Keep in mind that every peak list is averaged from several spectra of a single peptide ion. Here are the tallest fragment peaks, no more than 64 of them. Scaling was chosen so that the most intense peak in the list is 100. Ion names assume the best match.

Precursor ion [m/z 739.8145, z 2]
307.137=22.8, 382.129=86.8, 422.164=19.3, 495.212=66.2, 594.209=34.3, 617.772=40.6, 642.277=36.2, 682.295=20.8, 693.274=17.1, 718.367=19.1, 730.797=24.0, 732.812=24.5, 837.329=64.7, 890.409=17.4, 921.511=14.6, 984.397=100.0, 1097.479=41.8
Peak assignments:
ion	m/z
y2	307.137
b3	382.129
y3	422.164
b4	495.212
y5	594.209
y11(2+)	617.772
b5	642.277
y12(2+)	682.295
y6	693.274
precursor-H2O(2+)	730.797
y8	837.329
y9	984.397
y10	1097.479
Top candidate: DEHIFGSVGDDC(cam)K
Match probability: 0.99
Competing matches: none in contention
Modified residues: carbamidomethylation on C12; Chemical formula: C61H91N17O24S; Theoretical neutral mass: 1477.6144 Da; Bonds covered: 9 of 12; Stretches of unproven order: G6-S7, G9-D10, C12-K13

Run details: The origin of the sample is Zea mays. Peptides were fragmented with CID.